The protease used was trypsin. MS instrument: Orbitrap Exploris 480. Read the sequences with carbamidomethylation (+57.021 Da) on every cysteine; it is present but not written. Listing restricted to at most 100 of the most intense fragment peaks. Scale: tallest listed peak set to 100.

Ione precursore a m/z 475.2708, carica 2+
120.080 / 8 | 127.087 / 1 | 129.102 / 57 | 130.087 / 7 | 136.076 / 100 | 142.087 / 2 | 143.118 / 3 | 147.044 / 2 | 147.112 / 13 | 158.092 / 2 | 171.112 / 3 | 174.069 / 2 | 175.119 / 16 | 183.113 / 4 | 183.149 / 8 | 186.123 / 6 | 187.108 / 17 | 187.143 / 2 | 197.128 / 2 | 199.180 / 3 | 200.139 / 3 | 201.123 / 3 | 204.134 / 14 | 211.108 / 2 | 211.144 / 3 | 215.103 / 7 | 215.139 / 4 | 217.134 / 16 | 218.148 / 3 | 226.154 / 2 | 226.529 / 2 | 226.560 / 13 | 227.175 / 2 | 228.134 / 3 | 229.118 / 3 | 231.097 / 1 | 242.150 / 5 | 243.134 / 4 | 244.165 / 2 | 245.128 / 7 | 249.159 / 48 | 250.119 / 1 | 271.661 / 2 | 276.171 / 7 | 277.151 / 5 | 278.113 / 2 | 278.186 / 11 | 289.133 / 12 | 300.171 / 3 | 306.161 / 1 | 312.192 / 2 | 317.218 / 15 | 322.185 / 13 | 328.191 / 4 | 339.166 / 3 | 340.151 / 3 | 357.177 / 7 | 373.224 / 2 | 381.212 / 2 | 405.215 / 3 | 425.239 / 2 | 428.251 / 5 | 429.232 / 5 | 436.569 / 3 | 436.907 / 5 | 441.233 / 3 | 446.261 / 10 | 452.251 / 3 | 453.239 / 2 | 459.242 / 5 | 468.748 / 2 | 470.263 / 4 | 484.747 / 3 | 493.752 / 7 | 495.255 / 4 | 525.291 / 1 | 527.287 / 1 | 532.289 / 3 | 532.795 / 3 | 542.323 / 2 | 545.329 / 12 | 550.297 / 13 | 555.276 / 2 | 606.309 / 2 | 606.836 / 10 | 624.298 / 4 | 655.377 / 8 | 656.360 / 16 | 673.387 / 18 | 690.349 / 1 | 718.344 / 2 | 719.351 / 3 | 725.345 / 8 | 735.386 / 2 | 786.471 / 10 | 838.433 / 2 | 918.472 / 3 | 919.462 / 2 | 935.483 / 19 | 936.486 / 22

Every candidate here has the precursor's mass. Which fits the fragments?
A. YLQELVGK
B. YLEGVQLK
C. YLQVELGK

The answer is C. The b and y ions that match come to 7 for A, 6 for B and 9 for C.

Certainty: near certain
Fragment assignments:
129.102 y1-H2O
130.087 y1-NH3
136.076 imm(Y)
143.118 LG-CO internal
147.112 y1
171.112 LG internal
186.123 y2-H2O
187.108 y2-NH3
200.139 QV-CO internal
201.123 VE-CO internal
204.134 y2
211.108 VE-H2O internal
215.139 EL-CO internal
228.134 QV internal
229.118 VE internal
242.150 LQ internal
243.134 EL internal
249.159 a2
277.151 b2
317.218 y3
328.191 y6-H2O(2+)
339.166 QVE-H2O internal
357.177 QVE internal
405.215 b3
428.251 y4-H2O
429.232 y4-NH3
446.261 y4
470.263 LQVE internal
545.329 y5
655.377 y6-H2O
656.360 y6-NH3
673.387 y6
786.471 y7
Probably co-isolated: LPFKPITENYAK, charge 3, m/z 474.27; its peaks: b2 211.144, y2 218.148, y3 381.212, y4 495.255, y5 624.298, y6 725.345, y7 838.433, y8 935.483